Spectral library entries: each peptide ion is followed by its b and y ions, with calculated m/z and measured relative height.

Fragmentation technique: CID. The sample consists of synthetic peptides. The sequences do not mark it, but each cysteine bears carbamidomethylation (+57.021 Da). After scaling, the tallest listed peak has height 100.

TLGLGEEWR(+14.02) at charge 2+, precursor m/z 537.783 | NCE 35
189.135:4 y1
215.139:21 b2
272.160:17 b3
375.214:7 y2
385.245:17 b4
402.206:2 y6(2+)
430.717:38 y7(2+)
442.266:4 b5
487.259:5 y8(2+)
504.257:7 y3
571.309:3 b6
633.299:10 y4
690.321:65 y5
700.351:4 b7
803.405:7 y6
860.426:100 y7
886.430:3 b8

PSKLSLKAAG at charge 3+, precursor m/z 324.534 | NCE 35
147.076:4 y2
157.097:3 b3(2+)
185.092:3 b2
213.639:4 b4(2+)
218.114:1 y3
230.150:2 y5(2+)
257.155:2 b5(2+)
273.666:8 y6(2+)
313.187:6 b3
346.208:20 y4
377.745:6 b7(2+)
394.255:3 y8(2+)
413.263:12 b8(2+)
426.271:7 b4
437.771:100 y9(2+)
448.782:26 b9(2+)
459.293:17 y5
546.325:12 y6
659.409:6 y7

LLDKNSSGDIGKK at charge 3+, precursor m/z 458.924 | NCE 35
147.113:2 y1
223.160:4 y4(2+)
227.175:12 b2
280.674:2 y5(2+)
309.184:4 y6(2+)
332.229:9 y3
342.202:2 b3
352.701:3 y7(2+)
396.217:2 y8(2+)
445.313:13 y4
453.238:2 y9(2+)
465.730:1 b9(2+)
517.285:10 y10(2+)
560.340:4 y5
574.799:100 y11(2+)
584.340:1 b5
614.830:2 b12(2+)
617.362:15 y6
631.341:58 y12(2+)
671.372:2 b6
704.394:9 y7
758.404:1 b7
791.426:1 y8
905.469:3 y9
930.453:5 b9

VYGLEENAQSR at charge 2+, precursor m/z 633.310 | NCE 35
262.151:14 y2
263.139:20 b2
288.148:1 y5(2+)
320.160:29 b3
390.210:16 y3
417.191:3 y7(2+)
433.245:13 b4
461.247:16 y4
473.733:3 y8(2+)
502.244:17 y9(2+)
562.287:18 b5
575.290:29 y5
583.775:41 y10(2+)
691.330:9 b6
704.332:52 y6
805.373:4 b7
833.375:89 y7
876.410:7 b8
946.459:12 y8
1003.480:100 y9
1004.468:62 b9
1091.500:3 b10
1166.544:2 y10

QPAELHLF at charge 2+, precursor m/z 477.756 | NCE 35
166.086:17 y1
265.160:10 y4(2+)
279.170:7 y2
329.682:1 y5(2+)
365.200:27 y6(2+)
395.216:20 b7(2+)
413.727:2 y7(2+)
416.229:33 y3
426.198:4 b4
529.313:100 y4
658.356:20 y5
676.341:3 b6
729.393:11 y6
789.425:10 b7

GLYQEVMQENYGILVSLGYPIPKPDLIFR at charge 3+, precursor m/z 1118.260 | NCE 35
548.355:2 y4
591.277:4 b5
598.364:3 y10(2+)
679.895:2 y11(2+)
690.346:6 b6
708.406:4 y12(2+)
760.435:3 y6
764.948:3 y13(2+)
808.464:13 y14(2+)
821.386:6 b7
857.998:2 y15(2+)
914.540:13 y16(2+)
949.445:4 b8
971.082:3 y17(2+)
985.583:8 y8
999.593:17 y18(2+)
1078.487:8 b9
1081.125:9 y19(2+)
1138.146:23 y20(2+)
1192.530:2 b10
1195.720:6 y10
1202.667:41 y21(2+)
1266.697:50 y22(2+)
1332.217:100 y23(2+)
1355.594:4 b11
1358.783:2 y11
1381.751:49 y24(2+)
1403.212:2 b25(2+)
1412.615:2 b12
1415.805:3 y12
1446.272:25 y25(2+)
1510.302:2 y26(2+)
1516.296:2 b27(2+)
1525.699:3 b13
1591.833:1 y27(2+)
1615.921:1 y14
1737.852:2 b15

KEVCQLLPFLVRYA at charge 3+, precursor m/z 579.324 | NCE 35
253.118:3 y2
357.213:1 b3
379.697:8 b6(2+)
409.219:4 y3
433.250:100 y7(2+)
436.239:19 b7(2+)
484.765:4 b8(2+)
489.792:3 y8(2+)
508.288:14 y4
558.299:4 b9(2+)
614.842:9 b10(2+)
621.372:7 y5
645.302:2 b5
664.376:3 b11(2+)
742.426:24 b12(2+)
758.387:15 b6
768.440:3 y6
823.958:9 b13(2+)
865.493:43 y7
871.471:36 b7

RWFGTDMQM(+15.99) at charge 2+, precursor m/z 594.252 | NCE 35
294.112:25 y2
343.188:30 b2
382.180:2 b6(2+)
425.152:19 y3
447.700:7 b7(2+)
490.256:42 b3
511.729:18 b8(2+)
540.179:33 y4
547.278:14 b4
641.227:6 y5
648.325:55 b5
698.248:29 y6
763.352:30 b6
845.317:30 y7
894.393:64 b7
1022.451:100 b8